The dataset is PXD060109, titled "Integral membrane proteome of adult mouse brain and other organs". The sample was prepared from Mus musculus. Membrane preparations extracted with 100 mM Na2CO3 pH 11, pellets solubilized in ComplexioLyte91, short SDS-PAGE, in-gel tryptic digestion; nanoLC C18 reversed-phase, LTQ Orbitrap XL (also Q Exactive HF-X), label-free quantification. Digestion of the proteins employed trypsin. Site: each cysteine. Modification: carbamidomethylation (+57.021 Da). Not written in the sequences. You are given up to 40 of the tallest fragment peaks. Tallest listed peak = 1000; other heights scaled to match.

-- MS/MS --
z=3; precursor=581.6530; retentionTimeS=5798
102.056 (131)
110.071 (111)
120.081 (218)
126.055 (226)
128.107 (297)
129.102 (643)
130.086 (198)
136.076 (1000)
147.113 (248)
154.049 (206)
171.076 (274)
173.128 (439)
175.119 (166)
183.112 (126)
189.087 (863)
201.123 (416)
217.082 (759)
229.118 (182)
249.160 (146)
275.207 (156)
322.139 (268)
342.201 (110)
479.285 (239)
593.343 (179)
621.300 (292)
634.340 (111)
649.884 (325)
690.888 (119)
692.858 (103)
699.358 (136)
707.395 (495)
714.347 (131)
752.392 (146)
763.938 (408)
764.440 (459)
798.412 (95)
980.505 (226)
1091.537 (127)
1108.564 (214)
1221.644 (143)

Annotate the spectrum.
147.11	y1 +K
275.21	y2 +K
479.29	y7^2+
593.34	y9^2+ +LD
649.88	y10^2+ +L
707.40	y11^2+ +D
763.94	y12^2+ +I
217.08	b2 +SE
129.10	y1-H2O
130.09	y1-NH3
189.09	a2
342.20	internal-IDL
102.06	immonium E
110.07	immonium H
120.08	immonium F
764.44	y12^2+ isotope

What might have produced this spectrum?
SEIDLLDIRHEFKK
Chance of being right: 99%
Alternatives: none found
Likely co-fragmented peptide: VTSAYLQDIENAYKK/3 at m/z 581.64, with b2 201.12, y6 752.39, y8 980.51, y9 1108.56, y10 1221.64